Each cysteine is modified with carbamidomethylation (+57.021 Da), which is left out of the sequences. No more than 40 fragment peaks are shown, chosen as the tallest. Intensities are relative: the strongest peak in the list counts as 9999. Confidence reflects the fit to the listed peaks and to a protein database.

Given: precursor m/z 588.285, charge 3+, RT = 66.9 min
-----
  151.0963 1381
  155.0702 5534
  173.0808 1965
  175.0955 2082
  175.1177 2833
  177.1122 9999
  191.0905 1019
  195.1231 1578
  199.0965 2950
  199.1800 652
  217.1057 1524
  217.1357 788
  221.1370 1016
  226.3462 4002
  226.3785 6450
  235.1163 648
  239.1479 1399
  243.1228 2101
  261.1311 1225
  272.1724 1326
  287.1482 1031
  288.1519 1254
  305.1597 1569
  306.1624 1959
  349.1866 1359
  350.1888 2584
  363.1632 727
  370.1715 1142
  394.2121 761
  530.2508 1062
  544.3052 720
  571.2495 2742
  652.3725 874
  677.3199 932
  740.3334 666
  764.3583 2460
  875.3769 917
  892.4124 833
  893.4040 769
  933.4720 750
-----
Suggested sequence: QTQDWVLQSFEEPR
Est. probability: 0.90
Could also be: none found
Molecular formula: C78H115N21O26
Calculated mass: 1761.8322 Da
Share of listed intensity explained: 15%
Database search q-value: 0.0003
Protein: Cingulin (CGN, Q9P2M7)
Protein positions: 268-281
Neutral mass: 1761.833 Da
Residues whose order the peaks leave open: Q1-L7
Ion assignments: 175.1177 is y1 | 764.3583 is y6 | 272.1724 is y2 | 530.2508 is y4 | 677.3199 is y5 | 875.3769 is y7-NH3 | 892.4124 is y7 | 740.3334 is b6-H2O

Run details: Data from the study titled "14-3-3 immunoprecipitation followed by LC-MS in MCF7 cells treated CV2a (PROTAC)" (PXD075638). The sample was obtained from Homo sapiens. The sample: strain: MCF7; material: cells; extract: pan-14-3-3 immunoprecipitation. The sample was digested using trypsin. Instrument used: Orbitrap Exploris 480. Fragmentation used: HCD.